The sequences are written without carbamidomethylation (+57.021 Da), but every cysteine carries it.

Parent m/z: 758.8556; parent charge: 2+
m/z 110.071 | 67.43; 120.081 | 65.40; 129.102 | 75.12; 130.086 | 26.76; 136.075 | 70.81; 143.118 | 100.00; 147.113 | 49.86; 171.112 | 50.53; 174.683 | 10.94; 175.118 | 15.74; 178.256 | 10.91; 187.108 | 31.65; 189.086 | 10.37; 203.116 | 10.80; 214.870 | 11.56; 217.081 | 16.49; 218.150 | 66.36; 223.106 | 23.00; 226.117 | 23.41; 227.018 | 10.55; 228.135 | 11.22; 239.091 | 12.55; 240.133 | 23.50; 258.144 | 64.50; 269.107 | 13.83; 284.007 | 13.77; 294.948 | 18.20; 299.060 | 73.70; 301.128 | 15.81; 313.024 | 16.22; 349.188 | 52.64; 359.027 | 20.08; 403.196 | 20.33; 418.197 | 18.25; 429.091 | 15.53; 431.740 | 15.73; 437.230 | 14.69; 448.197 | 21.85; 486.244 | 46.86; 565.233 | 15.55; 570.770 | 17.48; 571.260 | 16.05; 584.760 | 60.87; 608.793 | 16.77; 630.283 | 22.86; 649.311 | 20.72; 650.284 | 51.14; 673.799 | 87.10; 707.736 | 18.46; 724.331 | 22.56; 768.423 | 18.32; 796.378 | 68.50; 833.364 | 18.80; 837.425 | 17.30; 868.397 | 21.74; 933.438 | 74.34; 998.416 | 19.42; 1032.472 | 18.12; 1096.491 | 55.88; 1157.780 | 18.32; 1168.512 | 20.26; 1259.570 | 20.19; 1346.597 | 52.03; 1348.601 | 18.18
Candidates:
- AVSYYHFYHMAK [0.99]
Modifications: none; Calculated monoisotopic mass: 1515.6969 Da; Neutral mass: 1515.697 Da; Residues the ladder does not order: A1-V2
Fragment matches: 110.071 [Imm-H], 120.081 [Imm-F], 129.102 [y1-H2O], 130.086 [y1-NH3], 136.075 [Imm-Y], 143.118 [a2], 147.113 [y1], 171.112 [b2], 187.108 [int. VS], 218.150 [y2], 240.133 [b3-H2O], 258.144 [b3], 269.107 [int. HM], 301.128 [int. YH], 349.188 [y3], 403.196 [b4-H2O], 448.197 [int. YHF], 486.244 [y4], 584.760 [b9²⁺], 630.283 [y9²⁺], 649.311 [y5], 650.284 [b10²⁺], 673.799 [y10²⁺], 796.378 [y6], 868.397 [b7], 933.438 [y7], 1096.491 [y8], 1168.512 [b9], 1259.570 [y9], 1346.597 [y10]

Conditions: The sample was sourced from Homo sapiens. Frag. method: HCD.